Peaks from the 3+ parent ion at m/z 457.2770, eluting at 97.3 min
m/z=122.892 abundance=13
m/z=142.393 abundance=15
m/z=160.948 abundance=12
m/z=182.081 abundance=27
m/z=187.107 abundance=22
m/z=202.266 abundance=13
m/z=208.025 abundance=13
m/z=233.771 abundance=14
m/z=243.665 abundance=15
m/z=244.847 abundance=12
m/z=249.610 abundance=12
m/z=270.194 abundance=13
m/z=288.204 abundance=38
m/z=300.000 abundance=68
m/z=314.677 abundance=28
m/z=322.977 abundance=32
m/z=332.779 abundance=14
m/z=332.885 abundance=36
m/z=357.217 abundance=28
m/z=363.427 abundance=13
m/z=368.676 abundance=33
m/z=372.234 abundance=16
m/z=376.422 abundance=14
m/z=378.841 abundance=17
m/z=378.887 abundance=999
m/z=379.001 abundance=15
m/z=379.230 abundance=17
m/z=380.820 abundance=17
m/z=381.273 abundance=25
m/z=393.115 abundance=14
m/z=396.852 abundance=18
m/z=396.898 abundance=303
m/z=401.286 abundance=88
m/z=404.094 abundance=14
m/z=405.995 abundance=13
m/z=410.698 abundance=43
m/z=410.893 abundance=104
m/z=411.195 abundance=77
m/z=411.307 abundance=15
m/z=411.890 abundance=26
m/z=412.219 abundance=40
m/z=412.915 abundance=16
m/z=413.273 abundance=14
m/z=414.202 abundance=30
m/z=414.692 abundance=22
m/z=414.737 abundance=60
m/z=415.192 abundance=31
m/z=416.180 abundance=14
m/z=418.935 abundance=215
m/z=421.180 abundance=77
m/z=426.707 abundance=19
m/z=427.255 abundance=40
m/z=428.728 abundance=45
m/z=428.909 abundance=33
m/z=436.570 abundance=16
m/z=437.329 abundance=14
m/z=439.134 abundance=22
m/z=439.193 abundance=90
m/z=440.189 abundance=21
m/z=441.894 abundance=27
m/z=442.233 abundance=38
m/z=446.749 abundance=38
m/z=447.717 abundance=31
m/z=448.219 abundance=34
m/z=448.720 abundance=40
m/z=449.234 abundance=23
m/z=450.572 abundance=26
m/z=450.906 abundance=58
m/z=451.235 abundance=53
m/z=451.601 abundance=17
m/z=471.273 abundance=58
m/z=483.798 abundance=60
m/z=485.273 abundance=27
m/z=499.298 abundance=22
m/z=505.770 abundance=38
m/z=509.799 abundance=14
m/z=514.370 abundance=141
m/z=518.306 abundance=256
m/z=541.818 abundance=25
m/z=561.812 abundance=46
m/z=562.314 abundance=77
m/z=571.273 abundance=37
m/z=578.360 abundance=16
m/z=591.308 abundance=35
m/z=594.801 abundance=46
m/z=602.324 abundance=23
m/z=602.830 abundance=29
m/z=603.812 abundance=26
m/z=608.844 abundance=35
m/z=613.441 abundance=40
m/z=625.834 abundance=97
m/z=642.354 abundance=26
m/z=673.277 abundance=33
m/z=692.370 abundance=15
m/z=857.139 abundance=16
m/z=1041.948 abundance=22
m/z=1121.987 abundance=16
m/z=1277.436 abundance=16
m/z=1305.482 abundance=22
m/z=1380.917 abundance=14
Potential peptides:
  DVRKEEVLILR, probability 90%
Modified residues: none; Theoretical neutral mass: 1368.8089 Da; Mass error: +0.2 ppm; Intensity explained: 16%; Cleavages seen: 8 of 10; Protein's organism: Homo sapiens; Measured neutral mass: 1368.809 Da
What each peak is: y2 = 288.204, y3 = 401.286, y4 = 514.370, y5 = 613.441, y9^2+ = 578.360, y10^3+ = 418.935, b4 = 499.298, b5^2+ = 314.677, b7^2+ = 428.728, b8^2+ = 485.273, b9^2+ = 541.818, y2-H2O = 270.194, y7-H2O^2+ = 427.255, a2 = 187.107, p-NH3^3+ = 451.601

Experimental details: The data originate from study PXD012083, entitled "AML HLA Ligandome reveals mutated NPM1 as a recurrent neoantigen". The sample material stems from Homo sapiens. Sample conditions: material: peripheral blood mononuclear cells; clinical group: acute myeloid leukemia; extract: HLA-bound peptides (immunoprecipitation). Undigested sample; no protease applied. MS/MS fragmentation: CID.